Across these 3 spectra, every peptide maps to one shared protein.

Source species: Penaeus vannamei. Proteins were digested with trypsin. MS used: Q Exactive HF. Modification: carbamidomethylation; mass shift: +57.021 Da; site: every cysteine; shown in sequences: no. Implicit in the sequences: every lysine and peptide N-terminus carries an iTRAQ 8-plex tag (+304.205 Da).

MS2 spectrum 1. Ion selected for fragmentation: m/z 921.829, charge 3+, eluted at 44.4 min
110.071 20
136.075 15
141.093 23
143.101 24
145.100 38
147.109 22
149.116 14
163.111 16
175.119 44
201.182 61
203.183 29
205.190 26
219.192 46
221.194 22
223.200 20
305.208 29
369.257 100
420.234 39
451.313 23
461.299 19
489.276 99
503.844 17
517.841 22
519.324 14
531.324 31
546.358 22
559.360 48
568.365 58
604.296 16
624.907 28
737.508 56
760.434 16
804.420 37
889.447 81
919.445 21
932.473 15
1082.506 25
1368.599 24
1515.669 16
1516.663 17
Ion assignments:
369.26 → b1^2+
489.28 → y5
568.37 → b5^2+
737.51 → b1
559.36 → b5-H2O^2+
175.12 → y1
804.42 → y8
624.91 → b6^2+
1082.51 → y10
1368.60 → y13
517.84 → b4^2+
919.45 → y9
461.30 → b3^2+
1516.66 → y14 iso1
604.30 → y6
1515.67 → y14
136.08 → Imm-Y
Peptide: KPSLTIFGNDYDTVDGTGVR 0.99

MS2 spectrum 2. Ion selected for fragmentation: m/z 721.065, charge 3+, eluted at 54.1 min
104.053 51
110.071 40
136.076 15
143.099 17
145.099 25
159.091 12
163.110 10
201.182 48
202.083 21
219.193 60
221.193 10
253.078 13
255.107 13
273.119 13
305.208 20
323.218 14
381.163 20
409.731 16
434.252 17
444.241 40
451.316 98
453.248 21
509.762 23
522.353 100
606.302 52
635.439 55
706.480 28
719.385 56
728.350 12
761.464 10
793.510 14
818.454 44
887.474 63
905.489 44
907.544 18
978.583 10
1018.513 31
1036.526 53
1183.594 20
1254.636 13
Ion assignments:
522.35 → y2
451.32 → y1
887.47 → b6-H2O
719.39 → b4
635.44 → y3
1036.53 → b7
606.30 → b3
104.05 → Imm-M
818.45 → b5
905.49 → b6
1018.51 → b7-H2O
706.48 → y4
202.08 → int NS
1183.59 → b8
907.54 → y6
434.25 → b1
793.51 → y5
273.12 → int ANS
1254.64 → b9
255.11 → int ANS-H2O
978.58 → y7
Peptide: EGDIVSMFANSALAK 0.99

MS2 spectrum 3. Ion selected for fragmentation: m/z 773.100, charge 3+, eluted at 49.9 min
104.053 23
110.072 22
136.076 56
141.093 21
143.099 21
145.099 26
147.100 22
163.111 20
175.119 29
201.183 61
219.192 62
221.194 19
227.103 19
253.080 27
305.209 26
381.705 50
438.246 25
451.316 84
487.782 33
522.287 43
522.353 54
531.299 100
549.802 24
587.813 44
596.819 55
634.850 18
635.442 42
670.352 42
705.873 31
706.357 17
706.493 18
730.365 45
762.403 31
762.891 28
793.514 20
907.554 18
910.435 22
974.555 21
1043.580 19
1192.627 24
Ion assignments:
531.30 → b7^2+
451.32 → y1
596.82 → b8^2+
522.35 → y2
381.71 → b4^2+
587.81 → b8-H2O^2+
522.29 → b7-H2O^2+
670.35 → b9^2+
635.44 → y3
487.78 → b6^2+
762.40 → b4
705.87 → b10^2+
762.89 → b11^2+
438.25 → b5^2+
1192.63 → b8
104.05 → Imm-M
974.56 → b6
793.51 → y5
1043.58 → b7-H2O
907.55 → y6
Peptide: REGDIVSMFANSALAK 0.99

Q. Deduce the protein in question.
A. UDP-glucose 4-epimerase (C7M84_014455, A0A423STC5).

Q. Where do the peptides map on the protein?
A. KPSLTIFGNDYDTVDGTGVR (216-235), REGDIVSMFANSALAK (297-312), EGDIVSMFANSALAK (298-312).

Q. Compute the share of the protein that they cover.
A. 11% coverage, from 36 of 336 residues.